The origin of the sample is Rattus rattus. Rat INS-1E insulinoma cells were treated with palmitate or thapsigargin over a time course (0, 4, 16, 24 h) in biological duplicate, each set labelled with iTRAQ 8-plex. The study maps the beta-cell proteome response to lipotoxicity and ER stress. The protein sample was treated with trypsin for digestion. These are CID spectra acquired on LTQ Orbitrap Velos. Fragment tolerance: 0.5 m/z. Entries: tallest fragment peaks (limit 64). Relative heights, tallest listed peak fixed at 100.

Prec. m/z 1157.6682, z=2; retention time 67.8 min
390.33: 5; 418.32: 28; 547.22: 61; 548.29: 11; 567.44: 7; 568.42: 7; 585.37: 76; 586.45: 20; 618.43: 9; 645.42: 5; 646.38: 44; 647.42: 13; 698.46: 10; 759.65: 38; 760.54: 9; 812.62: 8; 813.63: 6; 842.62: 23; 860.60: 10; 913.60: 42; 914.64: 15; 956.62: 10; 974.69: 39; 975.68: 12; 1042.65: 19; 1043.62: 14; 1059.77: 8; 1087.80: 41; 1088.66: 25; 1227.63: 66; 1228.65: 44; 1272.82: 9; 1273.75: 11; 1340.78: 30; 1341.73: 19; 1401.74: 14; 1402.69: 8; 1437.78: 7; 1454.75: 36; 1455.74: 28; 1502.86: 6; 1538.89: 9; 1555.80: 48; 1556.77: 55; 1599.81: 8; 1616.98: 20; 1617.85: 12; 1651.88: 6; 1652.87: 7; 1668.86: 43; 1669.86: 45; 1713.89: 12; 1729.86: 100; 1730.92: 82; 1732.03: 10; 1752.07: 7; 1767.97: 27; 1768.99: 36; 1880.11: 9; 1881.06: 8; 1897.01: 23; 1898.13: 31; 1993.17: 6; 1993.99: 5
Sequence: [+304.2054]-LEVLTNLANETNIPTVLR
Confidence: near certain, 99%
Formula: C95[13C]7H176N27[15N]O32
Calculated monoisotopic mass: 2313.3211 Da
Explained intensity: 94%
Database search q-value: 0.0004
Measured neutral mass: 2313.322 Da
Order taken from the database: A8-N9, P14-R18
Peak identities: 390.33 (a1), 418.32 (b1), 547.22 (b2), 548.29 (b2 M+1), 567.44 (y5-H2O), 585.37 (y5), 586.45 (y5 M+1), 618.43 (a3), 646.38 (b3), 647.42 (b3 M+1), 698.46 (y6), 759.65 (b4), 760.54 (b4 M+1), 812.62 (y7), 842.62 (b5-H2O), 860.60 (b5), 913.60 (y8), 914.64 (y8 M+1), 956.62 (b6-H2O), 974.69 (b6), 975.68 (b6 M+1), 1042.65 (y9), 1043.62 (y9 M+1), 1059.77 (a7), 1087.80 (b7), 1088.66 (b7 M+1), 1227.63 (y11), 1228.65 (y11 M+1), 1272.82 (b9), 1340.78 (y12), 1341.73 (y12 M+1), 1401.74 (b10), 1402.69 (b10 M+1), 1437.78 (y13-NH3), 1454.75 (y13), 1455.74 (y13 M+1), 1502.86 (b11), 1555.80 (y14), 1556.77 (y14 M+1), 1599.81 (b12-NH3), 1616.98 (b12), 1617.85 (b12 M+1), 1651.88 (y15-NH3), 1652.87 (y15-NH3 M+1), 1668.86 (y15), 1669.86 (y15 M+1), 1729.86 (b13), 1730.92 (b13 M+1), 1767.97 (y16), 1768.99 (y16 M+1), 1897.01 (y17), 1898.13 (y17 M+1)